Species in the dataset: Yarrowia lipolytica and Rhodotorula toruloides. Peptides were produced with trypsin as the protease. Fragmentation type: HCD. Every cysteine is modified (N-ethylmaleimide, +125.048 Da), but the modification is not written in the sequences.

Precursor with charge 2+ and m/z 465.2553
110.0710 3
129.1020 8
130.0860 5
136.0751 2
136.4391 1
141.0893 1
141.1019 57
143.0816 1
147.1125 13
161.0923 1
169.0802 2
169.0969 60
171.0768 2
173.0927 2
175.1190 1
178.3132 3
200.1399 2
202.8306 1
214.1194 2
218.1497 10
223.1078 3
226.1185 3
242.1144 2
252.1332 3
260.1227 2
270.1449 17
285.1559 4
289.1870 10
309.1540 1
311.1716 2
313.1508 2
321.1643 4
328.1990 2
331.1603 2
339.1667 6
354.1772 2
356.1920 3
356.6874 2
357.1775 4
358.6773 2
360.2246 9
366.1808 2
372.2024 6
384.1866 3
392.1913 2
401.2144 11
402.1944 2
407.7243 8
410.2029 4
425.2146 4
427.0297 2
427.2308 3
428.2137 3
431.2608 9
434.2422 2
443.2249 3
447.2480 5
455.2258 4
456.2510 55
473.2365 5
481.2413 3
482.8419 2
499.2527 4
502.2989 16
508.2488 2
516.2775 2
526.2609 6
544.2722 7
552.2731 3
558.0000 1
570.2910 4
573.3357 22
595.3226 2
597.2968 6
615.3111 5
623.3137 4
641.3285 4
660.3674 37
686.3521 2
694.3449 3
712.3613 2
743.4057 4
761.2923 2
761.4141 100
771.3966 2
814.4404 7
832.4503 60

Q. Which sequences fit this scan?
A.
1. PATSAAAAAAK [almost certain, 99%]

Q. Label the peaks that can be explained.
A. y1-H2O 129.10 | y1-NH3 130.09 | a2 141.10 | AA internal 143.08 | y1 147.11 | b2 169.10 | AT internal 173.09 | y2-H2O 200.14 | AAA internal 214.12 | y2 218.15 | ATS-H2O internal 242.11 | b3-H2O 252.13 | ATS internal 260.12 | b3 270.14 | AAAA internal 285.16 | y3 289.19 | ATSA internal 331.16 | b4-H2O 339.17 | b4 357.18 | y4 360.22 | y9-H2O^2 372.20 | y10-H2O^2 407.72 | b5-H2O 410.20 | b5 428.21 | y5 431.26 | prec-H2O^2 456.25 | b6-H2O 481.24 | b6 499.25 | y6 502.30 | b7-H2O 552.27 | b7 570.29 | y7 573.34 | b8-H2O 623.31 | b8 641.33 | y8 660.37 | b9-H2O 694.34 | b9 712.36 | y9-H2O 743.41 | y9 761.41 | y10-H2O 814.44 | y10 832.45

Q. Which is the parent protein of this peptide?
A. alanine--glyoxylate transaminase (FGENESH: predicted gene_1.400, A0A0K3C4I8, Rhodotorula toruloides), residues 388 to 398 (other genes whose proteins hold it: 1).

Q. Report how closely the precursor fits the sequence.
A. The deviation from the calculated m/z of 465.2562 is -1.9 ppm.

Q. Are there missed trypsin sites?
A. There are none.

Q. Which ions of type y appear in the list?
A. y1, y2, y3, y4, y5, y6, y7, y8, y9 and y10.